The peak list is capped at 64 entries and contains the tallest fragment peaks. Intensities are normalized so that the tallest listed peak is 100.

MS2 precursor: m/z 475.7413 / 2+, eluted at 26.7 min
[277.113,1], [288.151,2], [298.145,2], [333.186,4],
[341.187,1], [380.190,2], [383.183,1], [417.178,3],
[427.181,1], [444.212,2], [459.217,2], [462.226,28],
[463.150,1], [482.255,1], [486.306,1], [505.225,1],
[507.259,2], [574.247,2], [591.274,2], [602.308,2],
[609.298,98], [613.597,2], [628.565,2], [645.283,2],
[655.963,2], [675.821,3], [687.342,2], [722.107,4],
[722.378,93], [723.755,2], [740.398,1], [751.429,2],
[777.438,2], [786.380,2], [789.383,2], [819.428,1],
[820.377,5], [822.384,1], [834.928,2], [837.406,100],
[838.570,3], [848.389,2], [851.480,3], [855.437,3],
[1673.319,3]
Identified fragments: 837.406 y7+; 609.298 y5+; 722.378 y6+; 462.226 y4+; 820.377 y7-NH3+; 333.186 y3+; 505.225 internal DIFE
Sequence: IDIFESAR (probable)
Formula: C42H67N11O14; Mass error: -19.8 ppm; Matched intensity: 82%; Cleavages seen: 5 of 7; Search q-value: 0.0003; Protein match: NADP-dependent oxidoreductase domain-containing protein (PDIGIT_LOCUS3237, A0A9W4XFQ6); Residues: 116-123; Taxon: Periconia digitata; Precursor neutral mass: 949.468 Da; Stretches of unproven order: S6-R8

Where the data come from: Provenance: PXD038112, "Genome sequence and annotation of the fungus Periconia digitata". The sample was sourced from Periconia digitata. Conditions of this sample: strain: Y3 (CNCM I-4278); material: mycelium. Proteolytic enzyme: trypsin. Spectrometer: timsTOF Pro.